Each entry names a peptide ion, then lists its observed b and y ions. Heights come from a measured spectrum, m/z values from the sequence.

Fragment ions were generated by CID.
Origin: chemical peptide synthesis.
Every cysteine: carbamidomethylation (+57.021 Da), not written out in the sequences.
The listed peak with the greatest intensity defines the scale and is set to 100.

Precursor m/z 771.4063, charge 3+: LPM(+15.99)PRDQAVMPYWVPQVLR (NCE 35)
258.169 1 y4^2+
288.203 2 y2
306.695 2 y5^2+
356.229 2 y6^2+
358.180 1 b3
363.684 1 b6^2+
387.271 1 y3
427.713 1 b7^2+
449.269 2 y7^2+
455.232 3 b4
463.232 4 b8^2+
512.766 20 b9^2+
515.330 5 y4
578.286 59 b10^2+
579.327 100 y9^2+
611.333 4 b5
612.383 100 y5
626.812 5 b11^2+
644.847 54 y10^2+
694.381 12 y11^2+
708.344 33 b12^2+
711.451 37 y6
726.360 16 b6
801.384 36 b13^2+
850.918 53 b14^2+
851.443 29 y14^2+
854.419 6 b7
897.531 45 y7
925.456 7 b8
929.493 3 y15^2+
963.474 3 b16^2+
978.020 8 y16^2+
1024.524 34 b9
1051.537 2 y17^2+
1060.594 13 y8
1069.550 7 b18^2+
1100.064 3 y18^2+
1155.565 66 b10
1157.647 84 y9
1288.687 10 y10
1415.681 2 b12
1586.851 1 y13
1700.829 3 b14
1701.878 1 y14

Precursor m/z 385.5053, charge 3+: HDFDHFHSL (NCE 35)
110.071 4 H immonium
127.050 1 b2^2+
132.102 100 y1
219.134 40 y2
252.134 2 y4^2+
253.093 27 b2
258.098 1 b4^2+
320.664 55 y5^2+
326.627 45 b5^2+
356.193 16 y3
378.177 10 y6^2+
400.162 5 b3
451.711 22 y7^2+
468.691 50 b7^2+
503.261 64 y4
509.225 14 y8^2+
512.207 95 b8^2+
515.188 25 b4
640.320 18 y5
652.247 2 b5
755.347 2 y6
799.316 5 b6

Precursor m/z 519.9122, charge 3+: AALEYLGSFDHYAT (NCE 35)
143.081 1 b2
191.103 1 y2
246.116 1 y4^2+
256.166 12 b3
303.630 1 y5^2+
377.164 4 y6^2+
385.208 11 b4
420.680 3 y7^2+
449.190 7 y8^2+
505.733 14 y9^2+
548.271 6 b5
587.264 8 y10^2+
606.252 2 y5
651.786 22 y11^2+
661.356 8 b6
684.317 5 b12^2+
708.328 100 y12^2+
718.377 3 b7
719.836 16 b13^2+
743.846 9 y13^2+
753.320 2 y6
805.409 2 b8
840.352 1 y7
897.374 1 y8
1010.458 1 y9
1067.504 1 b10
1173.521 1 y10
1204.563 1 b11

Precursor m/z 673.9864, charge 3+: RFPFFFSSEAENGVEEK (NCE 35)
201.118 1 b3^2+
203.103 1 y3^2+
274.653 1 b4^2+
276.155 15 y2
281.148 2 y5^2+
304.177 4 b2
338.169 1 y6^2+
348.187 5 b5^2+
401.230 3 b3
405.198 33 y3
421.721 4 b6^2+
438.209 6 y8^2+
465.237 11 b7^2+
502.730 3 y9^2+
504.266 14 y4
508.753 11 b8^2+
546.246 10 y10^2+
548.298 9 b4
561.288 32 y5
573.274 32 b9^2+
589.762 32 y11^2+
608.793 100 b10^2+
663.296 14 y12^2+
695.366 17 b5
730.336 43 b12^2+
736.831 4 y13^2+
758.846 32 b13^2+
804.373 44 y7
808.381 90 b14^2+
810.365 2 y14^2+
842.435 17 b6
858.891 15 y15^2+
872.902 62 b15^2+
875.411 52 y8
929.467 15 b7
932.425 2 y16^2+
937.423 43 b16^2+
1004.453 11 y9
1016.499 6 b8
1091.485 6 y10
1145.542 4 b9
1178.517 5 y11
1216.579 1 b10
1345.621 1 b11

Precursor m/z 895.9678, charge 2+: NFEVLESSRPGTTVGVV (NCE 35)
262.119 2 b2
274.176 1 y3
373.245 1 y4
391.161 3 b3
443.261 1 y9^2+
474.292 1 y5
490.230 3 b4
530.293 2 y11^2+
575.340 3 y6
580.291 4 b10^2+
603.314 3 b5
632.361 2 y7
651.357 2 y13^2+
659.325 4 b12^2+
700.891 2 y14^2+
709.849 5 b13^2+
729.414 80 y8
732.356 7 b6
759.383 9 b14^2+
765.412 4 y15^2+
787.894 11 b15^2+
819.388 14 b7
837.428 100 b16^2+
838.946 12 y16^2+
885.515 13 y9
906.420 2 b8
972.547 14 y10
1059.579 14 y11
1062.521 96 b9
1159.574 1 b10
1188.622 10 y12
1216.596 2 b11
1301.706 5 y13
1317.643 4 b12
1400.774 2 y14
1418.691 2 b13
1517.759 3 b14
1529.817 1 y15
1574.781 1 b15

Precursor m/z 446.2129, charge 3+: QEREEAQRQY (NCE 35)
182.081 31 y1
207.608 1 b3^2+
233.624 1 y3^2+
258.108 8 b2
272.130 3 b4^2+
297.653 23 y4^2+
310.140 13 y2
333.172 34 y5^2+
336.651 8 b5^2+
372.170 27 b6^2+
397.693 10 y6^2+
414.210 5 b3
436.199 15 b7^2+
462.215 1 y7^2+
466.241 64 y3
514.249 11 b8^2+
540.265 22 y8^2+
543.252 3 b4
578.279 59 b9^2+
594.299 100 y4
604.786 18 y9^2+
665.337 21 y5
672.295 6 b5
743.332 6 b6
794.379 1 y6
923.422 1 y7

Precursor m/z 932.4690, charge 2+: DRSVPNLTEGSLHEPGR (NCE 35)
272.135 1 b2
329.193 12 y3
359.167 1 b3
426.720 1 y8^2+
442.235 1 b8^2+
458.236 2 y4
491.241 1 y9^2+
535.267 1 b10^2+
555.289 1 b5
595.295 2 y5
598.307 1 y11^2+
635.325 1 b12^2+
655.328 1 y12^2+
669.331 1 b6
703.855 5 y13^2+
708.379 1 y6
753.389 1 y14^2+
768.376 3 b14^2+
782.416 1 b7
795.411 1 y7
796.905 1 y15^2+
816.902 1 b15^2+
852.432 15 y8
874.956 100 y16^2+
883.463 1 b8
981.475 2 y9
1012.506 9 b9
1069.527 1 b10
1082.522 3 y10
1156.559 1 b11
1195.607 2 y11
1269.643 3 b12
1309.650 1 y12
1406.702 14 y13
1505.771 2 y14
1535.745 20 b14
1592.803 3 y15
1632.798 1 b15
1689.819 1 b16

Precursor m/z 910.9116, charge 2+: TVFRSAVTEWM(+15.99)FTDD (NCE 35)
348.192 1 b3
350.119 5 y3
381.219 1 b7^2+
496.264 3 b9^2+
497.188 11 y4
504.293 6 b4
589.304 2 b10^2+
591.325 7 b5
644.223 21 y5
662.362 23 b6
736.356 12 b12^2+
737.319 5 y12^2+
761.430 100 b7
786.879 24 b13^2+
810.854 20 y13^2+
830.303 47 y6
844.393 62 b14^2+
860.388 20 y14^2+
862.478 36 b8
959.345 11 y7
991.521 56 b9
1060.393 80 y8
1159.461 9 y9
1177.600 36 b10
1230.498 3 y10
1317.530 7 y11
1324.635 32 b11
1471.704 10 b12
1473.631 2 y12
1572.752 1 b13
1620.700 1 y13
1687.778 1 b14

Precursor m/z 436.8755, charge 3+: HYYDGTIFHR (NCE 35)
151.068 1 b2^2+
156.593 2 y2^2+
175.119 8 y1
230.127 14 y3^2+
286.669 14 y4^2+
290.114 1 b4^2+
301.130 8 b2
312.178 22 y2
318.624 1 b5^2+
337.193 5 y5^2+
365.703 33 y6^2+
369.148 5 b6^2+
423.217 2 y7^2+
425.690 7 b7^2+
459.246 100 y3
464.193 2 b3
499.224 1 b8^2+
504.749 12 y8^2+
567.754 6 b9^2+
572.330 21 y4
579.220 21 b4
586.280 10 y9^2+
636.241 11 b5
673.378 2 y5
730.399 2 y6
737.289 30 b6
845.426 2 y7
850.373 8 b7
997.441 2 b8
1008.490 1 y8

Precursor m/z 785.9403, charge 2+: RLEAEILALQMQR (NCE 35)
270.192 15 b2
303.178 7 y2
399.235 58 b3
413.245 10 b7^2+
430.245 2 y7^2+
434.218 58 y3
448.764 11 b8^2+
470.272 12 b4
486.787 6 y8^2+
505.306 3 b9^2+
562.277 15 y4
569.335 4 b10^2+
599.315 84 b5
651.348 6 y11^2+
675.361 23 y5
698.884 29 b12^2+
712.399 48 b6
746.398 60 y6
825.483 61 b7
859.482 43 y7
896.520 86 b8
972.566 100 y8
1009.604 68 b9
1101.609 24 y9
1137.663 63 b10
1172.646 95 y10
1268.703 36 b11
1301.688 36 y11
1396.762 61 b12
1414.772 45 y12